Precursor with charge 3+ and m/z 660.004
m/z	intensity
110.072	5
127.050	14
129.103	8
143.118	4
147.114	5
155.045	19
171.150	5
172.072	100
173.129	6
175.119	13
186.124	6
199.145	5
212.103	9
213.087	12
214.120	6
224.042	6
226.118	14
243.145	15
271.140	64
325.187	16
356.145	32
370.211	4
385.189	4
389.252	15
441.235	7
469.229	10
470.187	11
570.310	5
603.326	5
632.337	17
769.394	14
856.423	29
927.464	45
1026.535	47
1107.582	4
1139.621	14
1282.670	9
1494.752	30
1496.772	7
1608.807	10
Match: GNVVNPDE(+14.02)IVASHGADTLR
Estimated confidence: moderate
Close rivals: GNVVNPD(+14.02)EIVASHGADTLR [very low]
The site of the modification is ambiguous.
Protein: Leucine--tRNA ligase (leuS, P36430) | Protein positions: 582-600 | Organism: Bacillus subtilis
Matched peaks, taking the likeliest candidate:
* 175.119 = y1
* 389.252 = y3
* 632.337 = y6
* 769.394 = y7
* 856.423 = y8
* 927.464 = y9
* 1026.535 = y10
* 1139.621 = y11
* 570.310 = y11^2
* 1282.670 = y12
* 1494.752 = y14
* 1608.807 = y15
* 172.072 = b2
* 271.140 = b3
* 370.211 = b4
* 186.124 = y3-H2O^2
* 155.045 = b2-NH3
* 243.145 = a3
* 171.150 = internal VV-CO
* 199.145 = internal VV
* 212.103 = internal NP
* 213.087 = internal PD
* 214.120 = internal NV
* 356.145 = internal PDE(+14.02)
* 469.229 = internal PDE(+14.02)I
* 470.187 = internal NPDE(+14.02)
* 110.072 = Imm-H

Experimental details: Material from Bacillus subtilis subsp. subtilis str. 168 was analysed. Experimental condition: strain: 168. The peptides result from digestion with trypsin. Instrument: Q Exactive.